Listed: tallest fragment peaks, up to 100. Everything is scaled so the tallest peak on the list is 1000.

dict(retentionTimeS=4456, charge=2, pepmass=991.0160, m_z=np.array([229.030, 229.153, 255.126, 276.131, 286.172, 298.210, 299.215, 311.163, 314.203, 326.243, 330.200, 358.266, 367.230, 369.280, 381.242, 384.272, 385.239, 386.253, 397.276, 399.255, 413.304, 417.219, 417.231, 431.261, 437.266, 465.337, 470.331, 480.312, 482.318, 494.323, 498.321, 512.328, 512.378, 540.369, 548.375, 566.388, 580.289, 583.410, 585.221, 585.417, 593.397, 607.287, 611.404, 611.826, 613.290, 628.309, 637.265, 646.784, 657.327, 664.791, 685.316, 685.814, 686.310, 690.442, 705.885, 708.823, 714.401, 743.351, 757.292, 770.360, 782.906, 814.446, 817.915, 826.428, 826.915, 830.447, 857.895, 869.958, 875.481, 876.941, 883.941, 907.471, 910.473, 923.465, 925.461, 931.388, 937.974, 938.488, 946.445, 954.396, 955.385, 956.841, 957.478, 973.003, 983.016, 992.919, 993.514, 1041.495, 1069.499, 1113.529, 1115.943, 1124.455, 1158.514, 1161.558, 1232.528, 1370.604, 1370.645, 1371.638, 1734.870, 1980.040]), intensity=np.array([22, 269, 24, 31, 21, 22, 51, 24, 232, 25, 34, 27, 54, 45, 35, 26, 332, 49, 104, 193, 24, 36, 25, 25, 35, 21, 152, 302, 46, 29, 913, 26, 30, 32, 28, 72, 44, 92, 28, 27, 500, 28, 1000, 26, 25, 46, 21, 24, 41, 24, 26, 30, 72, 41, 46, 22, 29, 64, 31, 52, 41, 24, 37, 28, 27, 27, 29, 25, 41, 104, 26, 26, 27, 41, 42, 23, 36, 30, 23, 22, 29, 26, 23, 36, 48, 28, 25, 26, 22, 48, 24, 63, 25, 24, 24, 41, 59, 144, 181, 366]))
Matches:
  TIVALLPDSGDRYYSTPL, very high
Modifications: none
Cleavages seen: 12 of 17
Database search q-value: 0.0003
Precursor neutral mass: 1980.017 Da
Specificity: one end was not made by the enzyme
Residues whose order the peaks leave open: T1-I2, P7-D8, S9-R12
Peaks accounted for: 229.153: y2, 298.210: int. ALL, 314.203: b3, 330.200: y3, 367.230: b4-H2O, 385.239: b4, 397.276: int. IVAL, 417.231: y4, 470.331: a5, 480.312: b5-H2O, 498.321: b5, 580.289: y5, 583.410: a6, 593.397: b6-H2O, 611.404: b6, 685.814: y12(2+), 690.442: b7-H2O, 743.351: y6, 782.906: b14(2+), 817.915: b15-NH3(2+), 826.428: b15(2+), 876.941: b16(2+), 883.941: y16(2+), 925.461: b17(2+), 1158.514: y10, 1370.604: y12, 1734.870: b16-H2O

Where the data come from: Proteins were subjected to digestion with trypsin.